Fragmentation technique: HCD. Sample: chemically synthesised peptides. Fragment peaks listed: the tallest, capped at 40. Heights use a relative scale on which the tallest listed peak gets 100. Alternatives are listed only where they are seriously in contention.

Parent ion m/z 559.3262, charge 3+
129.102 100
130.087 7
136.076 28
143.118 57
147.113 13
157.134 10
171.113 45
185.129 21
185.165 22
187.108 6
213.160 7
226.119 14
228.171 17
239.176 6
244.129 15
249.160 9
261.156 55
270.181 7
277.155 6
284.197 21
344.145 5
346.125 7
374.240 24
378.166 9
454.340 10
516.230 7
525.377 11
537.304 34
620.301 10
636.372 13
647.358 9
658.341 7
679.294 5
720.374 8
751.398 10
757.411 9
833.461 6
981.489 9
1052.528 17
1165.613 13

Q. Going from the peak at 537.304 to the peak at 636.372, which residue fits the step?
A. The gap is 99.068, which matches valine (V), residue mass 99.068.

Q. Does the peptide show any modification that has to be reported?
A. No, none.

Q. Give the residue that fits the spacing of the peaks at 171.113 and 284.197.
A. The interval measures 113.084 and matches leucine or isoleucine (L/I), residue mass 113.084.

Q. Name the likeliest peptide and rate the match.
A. VALVKLATEDVYINK
Match probability: 99%

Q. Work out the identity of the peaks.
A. y1 147.113, y2 261.156, y3 374.240, y4 537.304, y5 636.372, y6 751.398, y8 981.489, y9 1052.528, y10 1165.613, y11 2+ 647.358, b2 171.113, b3 284.197, y1-H2O 129.102, y1-NH3 130.087, y2-NH3 244.129, a2 143.118, internal AL-CO 157.134, internal AL 185.129, internal LV-CO 185.165, internal LV 213.160, internal VK 228.171, internal YI-CO 249.160, internal YI 277.155, internal EDV 344.145, internal TED 346.125, internal DVY 378.166, internal LVKL 454.340, imm Y 136.076

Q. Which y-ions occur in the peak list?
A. y1, y2, y3, y4, y5, y6, y8, y9, y10 and y11.

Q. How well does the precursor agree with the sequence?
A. The error is +0.7 ppm, given a calculated m/z of 559.3258.

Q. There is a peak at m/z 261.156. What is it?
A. For m/z 261.156, the assignment is y2: the last 2 residues (NK), charge 1+.